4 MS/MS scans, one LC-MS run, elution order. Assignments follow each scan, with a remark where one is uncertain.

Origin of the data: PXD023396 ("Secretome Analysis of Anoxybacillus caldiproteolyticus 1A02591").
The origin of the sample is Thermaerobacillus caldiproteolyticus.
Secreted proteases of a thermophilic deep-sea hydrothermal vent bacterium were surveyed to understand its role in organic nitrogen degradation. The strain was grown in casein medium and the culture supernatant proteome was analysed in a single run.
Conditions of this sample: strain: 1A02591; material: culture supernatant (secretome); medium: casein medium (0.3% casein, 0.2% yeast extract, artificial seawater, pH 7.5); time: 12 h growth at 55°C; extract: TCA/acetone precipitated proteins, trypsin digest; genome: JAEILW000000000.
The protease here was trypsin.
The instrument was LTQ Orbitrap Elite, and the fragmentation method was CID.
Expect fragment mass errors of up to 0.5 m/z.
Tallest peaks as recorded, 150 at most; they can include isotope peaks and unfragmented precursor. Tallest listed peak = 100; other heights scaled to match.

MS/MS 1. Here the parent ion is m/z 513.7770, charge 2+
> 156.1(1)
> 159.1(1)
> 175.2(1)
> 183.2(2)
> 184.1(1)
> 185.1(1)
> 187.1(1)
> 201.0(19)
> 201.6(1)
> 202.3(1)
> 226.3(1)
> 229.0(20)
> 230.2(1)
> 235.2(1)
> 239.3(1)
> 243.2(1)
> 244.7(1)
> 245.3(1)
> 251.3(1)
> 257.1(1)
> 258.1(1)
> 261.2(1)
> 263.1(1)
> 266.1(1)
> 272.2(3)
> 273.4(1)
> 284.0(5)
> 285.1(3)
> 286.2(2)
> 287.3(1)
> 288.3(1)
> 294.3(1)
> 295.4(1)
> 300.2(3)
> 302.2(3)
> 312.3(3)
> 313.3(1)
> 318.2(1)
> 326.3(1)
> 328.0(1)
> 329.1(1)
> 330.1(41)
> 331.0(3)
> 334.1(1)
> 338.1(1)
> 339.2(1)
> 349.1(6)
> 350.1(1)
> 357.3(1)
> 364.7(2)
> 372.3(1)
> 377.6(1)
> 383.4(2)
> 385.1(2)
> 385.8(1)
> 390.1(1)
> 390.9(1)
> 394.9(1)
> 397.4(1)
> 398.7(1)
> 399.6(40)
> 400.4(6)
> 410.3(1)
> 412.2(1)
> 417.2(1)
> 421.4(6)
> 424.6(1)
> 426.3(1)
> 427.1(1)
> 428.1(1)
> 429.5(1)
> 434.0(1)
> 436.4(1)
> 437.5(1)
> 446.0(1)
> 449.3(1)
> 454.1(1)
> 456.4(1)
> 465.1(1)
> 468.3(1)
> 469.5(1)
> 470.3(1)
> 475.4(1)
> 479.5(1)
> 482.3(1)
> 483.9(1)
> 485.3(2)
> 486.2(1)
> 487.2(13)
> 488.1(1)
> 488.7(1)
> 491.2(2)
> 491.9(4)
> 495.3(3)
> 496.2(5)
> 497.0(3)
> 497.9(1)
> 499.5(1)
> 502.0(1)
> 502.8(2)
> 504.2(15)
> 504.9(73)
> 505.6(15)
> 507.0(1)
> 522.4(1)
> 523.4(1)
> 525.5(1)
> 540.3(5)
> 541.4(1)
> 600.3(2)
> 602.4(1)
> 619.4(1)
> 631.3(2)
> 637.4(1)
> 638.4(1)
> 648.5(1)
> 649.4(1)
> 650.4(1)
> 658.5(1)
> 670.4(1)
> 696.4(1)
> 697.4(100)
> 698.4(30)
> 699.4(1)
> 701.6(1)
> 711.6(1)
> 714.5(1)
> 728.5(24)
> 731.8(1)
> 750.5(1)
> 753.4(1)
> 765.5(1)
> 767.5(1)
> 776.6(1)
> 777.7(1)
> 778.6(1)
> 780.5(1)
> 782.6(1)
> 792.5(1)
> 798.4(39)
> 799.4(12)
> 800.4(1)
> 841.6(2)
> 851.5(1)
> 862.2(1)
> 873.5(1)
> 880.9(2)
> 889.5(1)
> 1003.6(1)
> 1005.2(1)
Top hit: DITPIPNEK - good, 90%
Modifications: none; Bond coverage: 4 of 8; Residues whose order the peaks leave open: D1-I2, P6-K9
Marked peaks:
201.0 → a2
229.0 → b2
302.2 → a3
330.1 → b3
349.1 → y6^2
399.6 → y7^2
487.2 → y4
488.1 → y4 iso1
504.9 → precursor-18^2
505.6 → precursor-17^2
540.3 → b5
541.4 → b5 iso1
600.3 → y5
697.4 → y6
698.4 → y6 iso1
798.4 → y7
799.4 → y7 iso1

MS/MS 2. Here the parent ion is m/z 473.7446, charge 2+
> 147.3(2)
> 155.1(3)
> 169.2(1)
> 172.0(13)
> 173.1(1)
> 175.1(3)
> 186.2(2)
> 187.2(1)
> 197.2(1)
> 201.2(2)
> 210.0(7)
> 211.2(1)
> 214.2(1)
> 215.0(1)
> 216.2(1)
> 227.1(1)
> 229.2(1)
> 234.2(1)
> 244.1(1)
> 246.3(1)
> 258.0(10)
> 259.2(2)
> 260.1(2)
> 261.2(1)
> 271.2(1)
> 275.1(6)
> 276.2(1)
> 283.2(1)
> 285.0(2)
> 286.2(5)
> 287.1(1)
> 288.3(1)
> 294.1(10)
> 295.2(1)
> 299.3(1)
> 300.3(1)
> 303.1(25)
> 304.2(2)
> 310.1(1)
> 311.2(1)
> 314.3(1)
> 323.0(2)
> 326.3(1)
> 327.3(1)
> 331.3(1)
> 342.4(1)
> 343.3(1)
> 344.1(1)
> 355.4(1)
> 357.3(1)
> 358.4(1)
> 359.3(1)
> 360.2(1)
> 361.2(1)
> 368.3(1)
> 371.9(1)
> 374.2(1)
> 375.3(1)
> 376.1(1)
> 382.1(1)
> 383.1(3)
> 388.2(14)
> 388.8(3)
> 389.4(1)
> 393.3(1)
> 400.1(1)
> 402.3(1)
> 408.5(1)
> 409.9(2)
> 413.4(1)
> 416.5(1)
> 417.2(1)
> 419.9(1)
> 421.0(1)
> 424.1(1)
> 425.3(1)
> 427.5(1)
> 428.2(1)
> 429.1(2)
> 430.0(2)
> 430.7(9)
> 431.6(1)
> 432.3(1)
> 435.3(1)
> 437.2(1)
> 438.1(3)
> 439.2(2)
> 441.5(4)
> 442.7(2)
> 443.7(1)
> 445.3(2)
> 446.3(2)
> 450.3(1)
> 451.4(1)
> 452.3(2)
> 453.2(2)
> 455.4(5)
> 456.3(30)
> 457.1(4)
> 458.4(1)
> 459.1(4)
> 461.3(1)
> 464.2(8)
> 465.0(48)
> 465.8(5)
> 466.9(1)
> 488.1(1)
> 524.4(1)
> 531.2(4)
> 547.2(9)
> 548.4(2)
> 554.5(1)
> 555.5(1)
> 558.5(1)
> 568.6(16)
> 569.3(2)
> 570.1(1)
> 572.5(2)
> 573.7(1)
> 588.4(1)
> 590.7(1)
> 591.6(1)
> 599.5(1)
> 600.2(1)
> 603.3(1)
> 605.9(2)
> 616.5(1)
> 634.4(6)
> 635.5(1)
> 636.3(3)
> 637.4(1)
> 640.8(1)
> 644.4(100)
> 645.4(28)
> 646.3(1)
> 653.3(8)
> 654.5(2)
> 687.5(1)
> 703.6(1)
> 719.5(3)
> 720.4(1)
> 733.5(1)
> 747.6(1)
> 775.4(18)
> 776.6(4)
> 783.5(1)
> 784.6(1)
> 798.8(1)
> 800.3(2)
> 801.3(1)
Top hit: GNMPPGVFK - good, 90%
Modifications: none; Bond coverage: 6 of 8; Residues whose order the peaks leave open: P5-V7
Marked peaks:
155.1 → b2-17
172.0 → b2
275.1 → a3
286.2 → b3-17
294.1 → y2
303.1 → b3
383.1 → b4-17
388.2 → y7^2
445.3 → y8^2
465.0 → precursor-18^2
547.2 → y5
548.4 → y5 iso1
636.3 → b7-17
637.4 → b7-17 iso1
644.4 → y6
645.4 → y6 iso1
653.3 → b7
654.5 → b7 iso1
775.4 → y7
776.6 → y7 iso1
800.3 → b8
801.3 → b8 iso1

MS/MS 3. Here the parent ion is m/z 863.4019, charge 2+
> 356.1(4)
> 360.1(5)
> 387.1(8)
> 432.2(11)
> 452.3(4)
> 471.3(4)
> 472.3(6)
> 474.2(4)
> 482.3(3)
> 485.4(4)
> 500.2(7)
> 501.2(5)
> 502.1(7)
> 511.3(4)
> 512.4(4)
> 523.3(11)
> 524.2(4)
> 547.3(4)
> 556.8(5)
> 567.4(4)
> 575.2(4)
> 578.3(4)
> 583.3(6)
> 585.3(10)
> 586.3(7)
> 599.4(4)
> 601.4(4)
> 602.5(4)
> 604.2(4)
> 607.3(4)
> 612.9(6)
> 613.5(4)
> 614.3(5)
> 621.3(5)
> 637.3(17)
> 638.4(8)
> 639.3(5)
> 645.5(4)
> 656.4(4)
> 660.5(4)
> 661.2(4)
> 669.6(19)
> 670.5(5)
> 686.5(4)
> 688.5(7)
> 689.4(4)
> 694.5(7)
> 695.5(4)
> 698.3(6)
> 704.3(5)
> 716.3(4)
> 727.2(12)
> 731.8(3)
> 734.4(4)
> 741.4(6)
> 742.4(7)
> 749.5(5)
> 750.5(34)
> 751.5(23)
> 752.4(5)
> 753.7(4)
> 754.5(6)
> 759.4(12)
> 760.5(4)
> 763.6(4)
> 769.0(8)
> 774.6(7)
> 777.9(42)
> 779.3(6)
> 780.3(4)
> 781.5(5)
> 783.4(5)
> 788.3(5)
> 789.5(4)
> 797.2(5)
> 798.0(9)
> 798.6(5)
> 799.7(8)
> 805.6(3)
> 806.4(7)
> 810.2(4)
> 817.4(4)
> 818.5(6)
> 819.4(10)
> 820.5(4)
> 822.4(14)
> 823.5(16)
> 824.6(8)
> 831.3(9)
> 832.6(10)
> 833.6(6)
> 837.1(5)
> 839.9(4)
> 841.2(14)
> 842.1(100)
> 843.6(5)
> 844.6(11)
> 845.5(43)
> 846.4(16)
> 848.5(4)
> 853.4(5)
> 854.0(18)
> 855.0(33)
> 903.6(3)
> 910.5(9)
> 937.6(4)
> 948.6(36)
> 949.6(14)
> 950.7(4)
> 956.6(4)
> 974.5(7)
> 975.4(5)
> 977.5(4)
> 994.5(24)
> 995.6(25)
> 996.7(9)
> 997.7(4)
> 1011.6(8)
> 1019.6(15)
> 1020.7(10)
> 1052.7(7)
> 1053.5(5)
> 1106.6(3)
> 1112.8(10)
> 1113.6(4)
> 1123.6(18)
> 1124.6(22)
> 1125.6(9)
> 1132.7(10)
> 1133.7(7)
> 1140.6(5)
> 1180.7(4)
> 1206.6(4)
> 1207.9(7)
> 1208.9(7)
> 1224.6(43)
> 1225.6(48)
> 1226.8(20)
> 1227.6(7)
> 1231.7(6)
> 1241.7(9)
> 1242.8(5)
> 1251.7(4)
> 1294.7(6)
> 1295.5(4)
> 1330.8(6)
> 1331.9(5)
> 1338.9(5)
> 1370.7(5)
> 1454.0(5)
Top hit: no peptide assigned

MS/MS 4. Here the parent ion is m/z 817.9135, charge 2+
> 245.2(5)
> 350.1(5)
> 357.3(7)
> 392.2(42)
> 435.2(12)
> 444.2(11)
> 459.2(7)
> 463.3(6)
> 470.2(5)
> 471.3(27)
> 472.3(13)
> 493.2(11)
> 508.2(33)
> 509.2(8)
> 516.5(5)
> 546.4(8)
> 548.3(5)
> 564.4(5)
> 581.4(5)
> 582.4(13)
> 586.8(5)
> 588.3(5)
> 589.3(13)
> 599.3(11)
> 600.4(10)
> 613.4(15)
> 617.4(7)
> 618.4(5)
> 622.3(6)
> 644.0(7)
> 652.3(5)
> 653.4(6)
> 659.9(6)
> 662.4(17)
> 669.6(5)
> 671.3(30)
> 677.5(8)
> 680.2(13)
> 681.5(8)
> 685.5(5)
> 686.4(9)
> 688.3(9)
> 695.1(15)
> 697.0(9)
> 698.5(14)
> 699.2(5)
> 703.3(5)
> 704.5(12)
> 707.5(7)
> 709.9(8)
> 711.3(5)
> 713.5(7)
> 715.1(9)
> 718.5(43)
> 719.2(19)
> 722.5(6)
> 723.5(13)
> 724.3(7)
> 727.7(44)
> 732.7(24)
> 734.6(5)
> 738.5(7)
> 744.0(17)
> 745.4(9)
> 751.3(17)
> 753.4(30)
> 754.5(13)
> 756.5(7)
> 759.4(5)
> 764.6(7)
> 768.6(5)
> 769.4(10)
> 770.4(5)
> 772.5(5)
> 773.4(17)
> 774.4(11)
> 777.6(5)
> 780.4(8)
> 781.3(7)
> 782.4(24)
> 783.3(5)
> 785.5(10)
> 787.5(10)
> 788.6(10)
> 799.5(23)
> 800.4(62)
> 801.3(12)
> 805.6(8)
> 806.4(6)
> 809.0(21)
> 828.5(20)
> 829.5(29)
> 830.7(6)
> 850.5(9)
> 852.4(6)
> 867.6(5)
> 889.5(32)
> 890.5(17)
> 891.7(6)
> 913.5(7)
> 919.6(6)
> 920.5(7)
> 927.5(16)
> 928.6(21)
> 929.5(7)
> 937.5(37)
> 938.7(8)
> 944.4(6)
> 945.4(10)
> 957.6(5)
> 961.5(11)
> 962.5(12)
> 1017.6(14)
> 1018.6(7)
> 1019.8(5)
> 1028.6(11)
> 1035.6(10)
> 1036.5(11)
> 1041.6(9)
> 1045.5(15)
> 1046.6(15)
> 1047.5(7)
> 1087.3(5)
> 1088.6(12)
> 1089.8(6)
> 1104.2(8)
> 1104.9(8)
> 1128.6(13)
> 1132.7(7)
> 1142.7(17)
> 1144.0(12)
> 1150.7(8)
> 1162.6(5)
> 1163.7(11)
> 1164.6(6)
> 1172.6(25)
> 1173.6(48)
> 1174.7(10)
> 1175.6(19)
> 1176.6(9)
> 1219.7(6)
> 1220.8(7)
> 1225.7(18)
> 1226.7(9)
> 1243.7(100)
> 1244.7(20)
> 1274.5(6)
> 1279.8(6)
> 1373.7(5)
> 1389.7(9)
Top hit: EILENVSKDNTPIY - firm, 99%
Modifications: none; Bond coverage: 13 of 13; Residues whose order the peaks leave open: none
Marked peaks:
392.2 → y3
493.2 → y4
581.4 → b5-18
582.4 → b5-17
589.3 → y5-18
599.3 → b5
671.3 → b12^2
681.5 → b6-17
697.0 → y12^2
698.5 → b6
722.5 → y6
727.7 → b13^2
753.4 → y13^2
768.6 → b7-17
785.5 → b7
809.0 → precursor-18^2
850.5 → y7
913.5 → b8
919.6 → y8-18
920.5 → y8-17
937.5 → y8
938.7 → y8 iso1
1028.6 → b9
1036.5 → y9
1142.7 → b10
1150.7 → y10
1225.7 → b11-18
1226.7 → b11-18 iso1
1243.7 → b11
1244.7 → b11 iso1
1279.8 → y11